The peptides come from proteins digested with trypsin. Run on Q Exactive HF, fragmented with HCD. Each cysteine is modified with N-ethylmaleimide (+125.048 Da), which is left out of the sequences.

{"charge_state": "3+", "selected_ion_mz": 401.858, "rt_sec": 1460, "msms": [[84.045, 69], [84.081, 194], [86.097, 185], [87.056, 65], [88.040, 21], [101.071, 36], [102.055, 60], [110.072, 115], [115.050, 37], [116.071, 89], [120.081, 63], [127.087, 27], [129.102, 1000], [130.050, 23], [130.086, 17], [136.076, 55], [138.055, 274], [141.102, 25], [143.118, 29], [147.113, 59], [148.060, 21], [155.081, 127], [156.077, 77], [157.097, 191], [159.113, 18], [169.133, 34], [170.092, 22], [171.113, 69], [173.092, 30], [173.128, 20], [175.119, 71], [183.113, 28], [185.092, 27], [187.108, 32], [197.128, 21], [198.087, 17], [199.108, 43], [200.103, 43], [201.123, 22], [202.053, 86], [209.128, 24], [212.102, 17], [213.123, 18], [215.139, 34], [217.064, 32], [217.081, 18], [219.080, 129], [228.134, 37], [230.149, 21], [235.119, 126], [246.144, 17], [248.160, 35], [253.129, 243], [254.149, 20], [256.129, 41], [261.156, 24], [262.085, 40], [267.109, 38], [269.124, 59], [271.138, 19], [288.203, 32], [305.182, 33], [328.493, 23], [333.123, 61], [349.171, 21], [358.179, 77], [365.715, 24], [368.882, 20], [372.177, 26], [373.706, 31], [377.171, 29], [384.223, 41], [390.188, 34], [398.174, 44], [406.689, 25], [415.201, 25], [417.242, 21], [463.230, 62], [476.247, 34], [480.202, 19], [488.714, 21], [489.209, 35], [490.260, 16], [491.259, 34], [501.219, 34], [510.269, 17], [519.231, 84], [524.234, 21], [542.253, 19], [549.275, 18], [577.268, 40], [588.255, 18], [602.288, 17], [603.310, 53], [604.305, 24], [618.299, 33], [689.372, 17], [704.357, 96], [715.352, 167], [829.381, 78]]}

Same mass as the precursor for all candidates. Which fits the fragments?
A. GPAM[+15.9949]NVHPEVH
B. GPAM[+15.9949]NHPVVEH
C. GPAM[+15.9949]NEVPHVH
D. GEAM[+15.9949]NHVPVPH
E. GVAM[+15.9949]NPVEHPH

Option E. Totals of matched b and y ions: 3 for A, 2 for B, 2 for C, 2 for D and 13 for E.

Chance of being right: 0.99
Peak identities: a2 = 129.10, y2 = 253.13, b2 = 157.10, y6 = 715.35, y2-H2O = 235.12, Imm-H = 110.07, y4 = 519.23, y6 2+ = 358.18, y1 = 156.08, Imm-E-H2O = 84.05, Imm-N = 87.06, int PVEH = 463.23, int AM[+15.9949]N = 333.12, Imm-E = 102.06, b3 = 228.13, b5 = 489.21, y4-H2O = 501.22, y3 = 390.19, y5 = 618.30, y3-H2O = 372.18, y7 2+ = 415.20, y7-NH3 2+ = 406.69, y9 2+ = 524.23, y6-H2O 2+ = 349.17, y8 2+ = 488.71, y8-NH3 2+ = 480.20